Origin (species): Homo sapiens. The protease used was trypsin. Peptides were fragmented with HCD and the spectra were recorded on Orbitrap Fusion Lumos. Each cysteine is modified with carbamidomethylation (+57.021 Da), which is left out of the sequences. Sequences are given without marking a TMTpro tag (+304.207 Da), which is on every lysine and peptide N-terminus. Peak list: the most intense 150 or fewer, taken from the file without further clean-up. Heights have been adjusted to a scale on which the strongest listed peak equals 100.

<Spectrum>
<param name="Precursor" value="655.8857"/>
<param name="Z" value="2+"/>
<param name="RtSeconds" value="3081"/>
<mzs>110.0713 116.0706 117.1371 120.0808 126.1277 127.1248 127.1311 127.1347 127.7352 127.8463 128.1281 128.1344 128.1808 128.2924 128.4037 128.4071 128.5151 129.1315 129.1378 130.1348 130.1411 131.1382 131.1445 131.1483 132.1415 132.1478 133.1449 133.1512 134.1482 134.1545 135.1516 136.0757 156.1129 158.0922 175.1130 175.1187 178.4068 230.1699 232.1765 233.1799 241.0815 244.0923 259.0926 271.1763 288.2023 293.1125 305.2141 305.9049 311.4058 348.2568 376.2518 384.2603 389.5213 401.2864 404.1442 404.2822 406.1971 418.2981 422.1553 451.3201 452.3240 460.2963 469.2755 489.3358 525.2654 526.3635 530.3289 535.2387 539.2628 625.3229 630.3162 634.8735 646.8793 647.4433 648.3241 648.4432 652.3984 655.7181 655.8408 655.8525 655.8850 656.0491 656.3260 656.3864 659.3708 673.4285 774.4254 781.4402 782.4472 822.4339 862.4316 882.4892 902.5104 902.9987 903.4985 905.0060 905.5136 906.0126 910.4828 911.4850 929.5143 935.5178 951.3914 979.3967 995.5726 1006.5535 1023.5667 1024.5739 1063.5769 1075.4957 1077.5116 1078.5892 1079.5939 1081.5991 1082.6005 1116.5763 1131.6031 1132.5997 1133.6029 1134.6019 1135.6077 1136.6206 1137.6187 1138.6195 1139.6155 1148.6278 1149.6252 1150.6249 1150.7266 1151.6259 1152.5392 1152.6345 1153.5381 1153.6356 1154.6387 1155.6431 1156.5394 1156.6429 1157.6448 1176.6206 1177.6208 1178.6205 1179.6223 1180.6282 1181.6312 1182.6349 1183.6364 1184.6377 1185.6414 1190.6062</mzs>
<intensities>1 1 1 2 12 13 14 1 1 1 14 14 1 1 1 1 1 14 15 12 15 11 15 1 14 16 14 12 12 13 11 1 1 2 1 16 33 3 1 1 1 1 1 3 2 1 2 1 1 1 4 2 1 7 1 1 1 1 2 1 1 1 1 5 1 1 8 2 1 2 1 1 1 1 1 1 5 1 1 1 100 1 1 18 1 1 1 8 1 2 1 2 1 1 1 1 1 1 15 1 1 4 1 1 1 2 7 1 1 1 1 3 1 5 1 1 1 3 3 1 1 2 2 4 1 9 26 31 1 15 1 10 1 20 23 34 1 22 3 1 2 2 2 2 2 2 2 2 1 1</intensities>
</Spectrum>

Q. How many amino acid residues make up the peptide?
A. Residue count: 8.

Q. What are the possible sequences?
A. ALYEELLR (0.99)

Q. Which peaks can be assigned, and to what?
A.
ion	m/z
tag reporter	126.1277
tag reporter	127.1248
tag reporter	127.1311
tag reporter	127.1347
tag reporter	128.1281
tag reporter	128.1344
tag reporter	129.1315
tag reporter	129.1378
tag reporter	130.1348
tag reporter	130.1411
tag reporter	131.1382
tag reporter	131.1445
tag reporter	131.1483
tag reporter	132.1415
tag reporter	132.1478
tag reporter	133.1449
tag reporter	133.1512
tag reporter	134.1482
tag reporter	134.1545
tag reporter	135.1516
imm(Y)	136.0757
y1-NH3+	158.0922
y1+	175.1187
y2-NH3+	271.1763
y2+	288.2023
intact tag	305.2141
a1+	348.2568
b1+	376.2518
y3-NH3+	384.2603
y3+	401.2864
internal-YEE-H2O	404.1442
internal-LYE	406.1971
internal-YEE	422.1553
b2+	489.3358
y4+	530.3289
internal-LYEE	535.2387
precursor-H2O++	646.8793
b3+	652.3984
precursor++	655.8850
precursor++ isotope	656.3864
y5+	659.3708
b4+	781.4402
b4+ isotope	782.4472
y6+	822.4339
a5+	882.4892
b5+	910.4828
b5+ isotope	911.4850
y7+	935.5178
a6+	995.5726
b6+	1023.5667
b6+ isotope	1024.5739

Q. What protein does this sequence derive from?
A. BEN domain-containing protein 5 (BEND5, Q7L4P6), residues 181 to 188.

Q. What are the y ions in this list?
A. y1, y2, y3, y4, y5, y6 and y7.

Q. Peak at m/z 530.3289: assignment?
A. The identity of the m/z 530.3289 peak is y4+: the last 4 residues (ELLR), charge 1+.